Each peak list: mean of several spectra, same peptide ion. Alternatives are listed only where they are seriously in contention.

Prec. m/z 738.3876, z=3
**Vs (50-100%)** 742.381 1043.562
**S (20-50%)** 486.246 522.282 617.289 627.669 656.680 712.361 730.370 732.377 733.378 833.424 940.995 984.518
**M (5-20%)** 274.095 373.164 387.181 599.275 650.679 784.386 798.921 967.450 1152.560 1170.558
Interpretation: DGTIVMIPGQGTPLTIEQSQK, probability 0.90
Molecular formula: C95H161N25O33S; Calculated mass: 2212.1409 Da; Matched intensity: 76%; Order not fixed by the main ion series: D1-I4, P8-T12, P13-L14, I16-K21
Matched peaks: 387.181 (b4), 486.246 (b5), 522.282 (y9^2+), 599.275 (b6-18), 617.289 (b6), 712.361 (b7-18), 730.370 (b7), 732.377 (y6), 733.378 (y14-18^2+), 742.381 (y14^2+), 798.921 (y15^2+), 833.424 (y7), 1043.562 (y9), 1152.560 (b12-18), 1170.558 (b12)

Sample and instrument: The material is from Zea mays. Fragmentation was done with CID.